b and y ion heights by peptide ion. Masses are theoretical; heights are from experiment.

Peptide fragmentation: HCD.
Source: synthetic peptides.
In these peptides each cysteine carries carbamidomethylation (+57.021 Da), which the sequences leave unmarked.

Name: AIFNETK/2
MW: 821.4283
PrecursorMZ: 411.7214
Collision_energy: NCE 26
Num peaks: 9
147.113 30 y1
185.128 150 b2
248.160 120 y2
319.661 30 y5²⁺
376.203 20 y6²⁺
377.203 40 y3
491.246 110 y4
638.314 999 y5
751.398 40 y6

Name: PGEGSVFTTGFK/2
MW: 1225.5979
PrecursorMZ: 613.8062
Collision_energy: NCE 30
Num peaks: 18
147.113 210 y1
155.081 599 b2
284.124 480 b3
294.181 80 y2
341.146 180 b4
351.203 170 y3
428.178 80 b5
452.250 190 y4
527.246 70 b6
553.298 260 y5
674.314 20 b7
700.366 480 y6
799.435 220 y7
886.467 230 y8
933.431 50 b10
943.488 619 y9
1072.531 410 y10
1129.552 999 y11

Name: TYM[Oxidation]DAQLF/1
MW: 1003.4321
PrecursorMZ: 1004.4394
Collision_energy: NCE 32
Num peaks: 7
166.086 300 y1
265.118 519 b2
412.154 310 b3
527.181 999 b4
598.218 749 b5
726.276 450 b6
839.360 230 b7

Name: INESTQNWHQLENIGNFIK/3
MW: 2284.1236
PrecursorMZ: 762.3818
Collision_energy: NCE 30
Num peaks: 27
147.113 254 y1
228.134 951 b2
260.197 159 y2
357.177 254 b3
407.265 127 y3
521.308 95 y4
578.330 491 y5
656.854 190 y11²⁺
676.323 32 b11²⁺
691.414 159 y6
740.844 48 b12²⁺
749.894 143 y12²⁺
797.866 32 b13²⁺
805.457 317 y7
806.915 285 y13²⁺
870.944 159 y14²⁺
921.468 682 y15²⁺
934.499 317 y8
964.984 999 y16²⁺
1013.474 79 b17²⁺
1029.506 904 y17²⁺
1047.583 285 y9
1070.016 48 b18²⁺
1086.527 777 y18²⁺
1175.642 317 y10
1238.555 48 b10
1312.701 254 y11

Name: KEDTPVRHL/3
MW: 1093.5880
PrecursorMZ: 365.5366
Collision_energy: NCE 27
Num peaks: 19
132.102 240 y1
258.145 30 b2
269.161 170 y2
311.195 669 y5²⁺
361.719 370 y6²⁺
373.172 110 b3
413.725 70 b7²⁺
419.233 100 y7²⁺
425.262 480 y3
474.219 160 b4
482.254 190 b8²⁺
483.754 340 y8²⁺
524.330 390 y4
571.272 10 b5
621.383 999 y5
670.341 30 b6
722.431 140 y6
826.442 40 b7
837.458 70 y7

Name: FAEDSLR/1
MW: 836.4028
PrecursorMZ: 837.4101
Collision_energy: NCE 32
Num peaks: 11
175.119 430 y1
219.113 150 b2
288.203 80 y2
348.155 70 b3
375.235 999 y3
463.182 80 b4
490.262 300 y4
550.214 90 b5
619.305 30 y5
663.298 30 b6
690.342 40 y6

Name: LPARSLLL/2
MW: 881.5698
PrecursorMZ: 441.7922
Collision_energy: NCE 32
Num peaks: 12
132.102 340 y1
211.144 90 b2
245.186 90 y2
263.161 150 b5²⁺
319.703 170 b6²⁺
385.250 360 y7²⁺
525.314 440 b5
601.403 50 y5
638.398 809 b6
672.440 380 y6
751.482 250 b7
769.493 999 y7